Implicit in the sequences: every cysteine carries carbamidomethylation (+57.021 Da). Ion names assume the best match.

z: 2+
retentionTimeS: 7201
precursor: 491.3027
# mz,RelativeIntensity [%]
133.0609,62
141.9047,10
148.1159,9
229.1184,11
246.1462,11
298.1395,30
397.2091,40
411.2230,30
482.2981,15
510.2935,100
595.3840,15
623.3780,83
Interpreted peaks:
y1	133.0609
y2	246.1462
b4	411.2230
b5	510.2935
b6	623.3780
y2-NH3	229.1184
a6	595.3840
prec-H2O++	482.2981
PAE internal	298.1395
PAEV internal	397.2091
Best candidate: IPAEVLILN
Posterior probability: 0.99
Monoisotopic mass: 980.5906 Da; Mass error: +0.2 ppm; Bonds covered: 5 of 8; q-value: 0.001; From protein: Mannose-1-phosphate guanylyltransferase regulatory subunit alpha (GMPPA, Q96IJ6); Residues: 393-401; Observed mass: 980.591 Da; Order taken from the database: I1-E4

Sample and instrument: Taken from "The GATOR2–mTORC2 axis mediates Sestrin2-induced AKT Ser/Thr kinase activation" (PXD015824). organism=Homo sapiens. Enzyme: trypsin. Acquired on Orbitrap Fusion with HCD.